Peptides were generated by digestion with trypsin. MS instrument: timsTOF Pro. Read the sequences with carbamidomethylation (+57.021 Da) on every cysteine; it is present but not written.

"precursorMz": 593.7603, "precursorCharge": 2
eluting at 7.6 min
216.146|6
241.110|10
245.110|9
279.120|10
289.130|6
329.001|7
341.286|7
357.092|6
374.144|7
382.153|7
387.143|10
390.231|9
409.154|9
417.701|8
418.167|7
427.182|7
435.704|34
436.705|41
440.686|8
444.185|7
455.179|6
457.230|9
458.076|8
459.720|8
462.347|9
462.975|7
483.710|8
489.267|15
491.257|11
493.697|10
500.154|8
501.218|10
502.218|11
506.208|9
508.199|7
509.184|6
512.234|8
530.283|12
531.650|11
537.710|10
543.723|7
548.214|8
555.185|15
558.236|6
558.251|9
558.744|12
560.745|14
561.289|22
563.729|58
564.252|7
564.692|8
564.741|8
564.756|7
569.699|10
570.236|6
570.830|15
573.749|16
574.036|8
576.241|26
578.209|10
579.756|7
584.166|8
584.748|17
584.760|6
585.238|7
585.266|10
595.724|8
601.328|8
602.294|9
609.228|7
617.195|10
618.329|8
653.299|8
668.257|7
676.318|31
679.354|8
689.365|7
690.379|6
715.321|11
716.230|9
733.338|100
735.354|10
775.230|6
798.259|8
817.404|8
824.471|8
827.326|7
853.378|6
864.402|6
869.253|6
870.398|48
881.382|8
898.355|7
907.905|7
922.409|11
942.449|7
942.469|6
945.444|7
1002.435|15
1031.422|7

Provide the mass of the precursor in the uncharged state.
M = (m/z − 1.00728) × 2 = 1185.506 Da.

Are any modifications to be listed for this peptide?
The answer is no.

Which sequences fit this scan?
ANMHGDETVGR (99%)

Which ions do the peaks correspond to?
289.130: a3
427.182: y8-17^2+
435.704: y8^2+
501.218: y9^2+
558.251: y10^2+
561.289: y5
584.760: prec-18^2+
585.266: prec-17^2+
676.318: y6
715.321: y7-18
733.338: y7
853.378: y8-17
870.398: y8

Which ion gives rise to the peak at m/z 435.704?
The peak at m/z 435.704 is the ion y8^2+, which here means the last 8 residues (HGDETVGR), charge 2+.

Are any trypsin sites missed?
None.

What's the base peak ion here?
For m/z 733.338, the assignment is y7: the last 7 residues (GDETVGR), charge 1+.